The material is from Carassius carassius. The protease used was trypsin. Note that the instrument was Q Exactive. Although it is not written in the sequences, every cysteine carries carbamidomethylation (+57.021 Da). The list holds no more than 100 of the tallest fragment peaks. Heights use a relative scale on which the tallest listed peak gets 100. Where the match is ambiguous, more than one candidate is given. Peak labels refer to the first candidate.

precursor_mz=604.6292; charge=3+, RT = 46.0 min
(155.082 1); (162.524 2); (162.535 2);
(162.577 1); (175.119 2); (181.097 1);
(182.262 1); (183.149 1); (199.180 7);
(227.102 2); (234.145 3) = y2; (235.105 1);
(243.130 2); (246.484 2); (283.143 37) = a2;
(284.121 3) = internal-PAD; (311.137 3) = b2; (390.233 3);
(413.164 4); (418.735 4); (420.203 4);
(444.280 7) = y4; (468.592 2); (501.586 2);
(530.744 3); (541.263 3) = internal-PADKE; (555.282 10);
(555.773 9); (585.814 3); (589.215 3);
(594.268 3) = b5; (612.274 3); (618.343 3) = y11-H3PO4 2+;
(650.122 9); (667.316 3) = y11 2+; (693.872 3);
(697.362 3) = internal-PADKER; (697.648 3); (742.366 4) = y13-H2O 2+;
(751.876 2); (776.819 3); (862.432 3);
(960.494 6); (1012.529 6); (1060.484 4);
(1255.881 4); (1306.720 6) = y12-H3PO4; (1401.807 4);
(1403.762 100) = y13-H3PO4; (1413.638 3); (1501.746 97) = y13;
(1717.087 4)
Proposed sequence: YFPADKERPPS[+79.9663]PLSK
Posterior probability: 90%
Modifications: phosphorylation on S11
Matched intensity: 68%
Bond coverage: 5 of 14
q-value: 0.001
Measured neutral mass: 1810.866 Da
Residues whose order the peaks leave open: Y1-F2, P3-A4, K6-S11, P12-L13, S14-K15